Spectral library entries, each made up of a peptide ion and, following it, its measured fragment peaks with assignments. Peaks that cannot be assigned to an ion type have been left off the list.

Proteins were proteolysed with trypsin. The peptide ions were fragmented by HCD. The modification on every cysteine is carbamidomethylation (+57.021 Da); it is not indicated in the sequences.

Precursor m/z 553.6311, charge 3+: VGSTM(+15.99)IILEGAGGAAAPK
<peaks>
147.1125; 51 "y1+"
244.1653; 91 "y2+"
315.2032; 15 "y3+"
368.2284; 25 "y4-H2O+"
514.3004; 25 "y6+"
541.2999; 13 "b6-CH4SO+"
571.3201; 100 "y7+"
605.2958; 47 "b6+"
642.3533; 13 "y8+"
699.3771; 78 "y9+"
718.3867; 36 "b7+"
1017.5255; 13 "b10+"
</peaks>
Confidence: 99%

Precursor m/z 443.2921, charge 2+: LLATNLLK
<peaks>
147.1124; 10 "y1+"
157.1334; 2 "internal-LA-CO"
185.1281; 1 "internal-LA"
199.1800; 84 "a2+"
200.1382; 1 "internal-NL-CO"
216.0974; 5 "internal-TN"
227.1747; 22 "b2+"
228.1340; 4 "internal-NL"
244.1652; 17 "y4++"
260.1964; 13 "y2+"
269.1232; 7 "internal-ATN-H2O"
287.1342; 28 "internal-ATN"
329.1810; 10 "internal-TNL"
373.2810; 7 "y3+"
400.2181; 28 "internal-LATN"
485.3048; 6 "a5+"
487.3257; 7 "y4+"
495.2939; 4 "b5-H2O+"
496.2802; 6 "b5-NH3+"
513.3036; 11 "b5+"
588.3693; 17 "y5+"
641.3981; 9 "y6-H2O+"
659.4072; 100 "y6+"
754.4880; 3 "y7-H2O+"
772.4922; 31 "y7+"
</peaks>
Confidence: 99%